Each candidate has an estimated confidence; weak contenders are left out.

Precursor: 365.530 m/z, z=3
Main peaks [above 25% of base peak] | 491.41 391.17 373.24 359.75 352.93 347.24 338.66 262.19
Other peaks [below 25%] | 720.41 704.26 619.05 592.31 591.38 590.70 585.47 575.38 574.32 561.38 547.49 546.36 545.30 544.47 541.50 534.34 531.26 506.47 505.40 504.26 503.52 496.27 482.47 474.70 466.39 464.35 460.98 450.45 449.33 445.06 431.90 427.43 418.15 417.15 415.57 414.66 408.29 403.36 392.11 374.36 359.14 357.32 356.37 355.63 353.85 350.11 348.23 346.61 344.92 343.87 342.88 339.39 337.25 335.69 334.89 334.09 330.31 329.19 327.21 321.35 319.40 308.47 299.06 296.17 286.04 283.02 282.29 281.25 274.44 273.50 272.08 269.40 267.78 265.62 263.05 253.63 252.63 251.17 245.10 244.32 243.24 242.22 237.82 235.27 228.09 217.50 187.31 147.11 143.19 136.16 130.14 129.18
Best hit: LKEYGLEDK
ID confidence: 0.99
Formula: C49H79N11O17
Explained intensity: 49%
Backbone bonds with an ion: 7 of 8
Protein: Methionine synthase (SAMN02745229_03604, A0A1M6DX32)
Residues: 75-83
Species: Butyrivibrio fibrisolvens
Neutral mass: 1093.568 Da
Peaks accounted for:
y1-18	129.18
immonium Y	136.16
y1	147.11
b2	242.22
y4^2	252.63
y2	262.19
y5^2	281.25
b6-18^2	343.87
b6^2	352.93
prec-18^3	359.75
y3-18	373.24
y3-18 isotope	374.36
y3	391.17
y3 isotope	392.11
b7^2	417.15
y8^2	491.41
y4	504.26
y4 isotope	505.40
b4	534.34
y5	561.38
b5	591.38
b5 isotope	592.31

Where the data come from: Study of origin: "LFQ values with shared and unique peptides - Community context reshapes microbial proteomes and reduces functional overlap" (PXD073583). Recorded for this sample: medium: YCFA medium. Proteins were subjected to digestion with trypsin. Fragmented by CID. MS2 resolution: low (0.5 m/z tolerance).